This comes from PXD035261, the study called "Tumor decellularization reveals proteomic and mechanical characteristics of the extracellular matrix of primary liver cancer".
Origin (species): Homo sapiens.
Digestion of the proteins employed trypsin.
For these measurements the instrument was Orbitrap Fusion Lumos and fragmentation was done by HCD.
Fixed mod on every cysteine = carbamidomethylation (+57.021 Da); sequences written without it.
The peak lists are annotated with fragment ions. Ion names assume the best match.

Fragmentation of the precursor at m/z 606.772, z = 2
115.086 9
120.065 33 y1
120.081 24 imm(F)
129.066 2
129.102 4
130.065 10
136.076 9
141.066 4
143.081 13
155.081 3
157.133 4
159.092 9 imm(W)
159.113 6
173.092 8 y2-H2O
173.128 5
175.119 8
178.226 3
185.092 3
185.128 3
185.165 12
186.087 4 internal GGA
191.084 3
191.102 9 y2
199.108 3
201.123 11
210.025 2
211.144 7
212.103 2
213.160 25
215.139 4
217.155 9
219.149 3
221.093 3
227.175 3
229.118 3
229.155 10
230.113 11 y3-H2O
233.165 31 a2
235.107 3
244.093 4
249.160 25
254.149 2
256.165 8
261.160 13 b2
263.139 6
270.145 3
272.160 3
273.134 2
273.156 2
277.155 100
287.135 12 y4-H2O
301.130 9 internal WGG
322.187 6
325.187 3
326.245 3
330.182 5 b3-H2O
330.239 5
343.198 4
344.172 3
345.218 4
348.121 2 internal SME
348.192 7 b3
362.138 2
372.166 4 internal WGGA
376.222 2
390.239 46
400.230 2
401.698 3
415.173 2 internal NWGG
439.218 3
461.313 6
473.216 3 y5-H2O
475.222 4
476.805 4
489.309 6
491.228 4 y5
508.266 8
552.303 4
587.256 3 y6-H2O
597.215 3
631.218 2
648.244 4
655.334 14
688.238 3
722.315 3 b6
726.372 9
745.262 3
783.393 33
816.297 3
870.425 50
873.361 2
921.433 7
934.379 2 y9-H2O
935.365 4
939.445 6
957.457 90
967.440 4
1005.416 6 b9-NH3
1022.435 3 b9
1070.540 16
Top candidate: LFSMENWGGAT, 99%
PTMs: none
Molecular formula: C54H77N13O17S
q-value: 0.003
Protein: Pyruvate carboxylase, mitochondrial (PC, P11498)
Residues: 601-611
Species: Homo sapiens
Order not shown by the fragments: L1-F2, M4-N6, W7-G9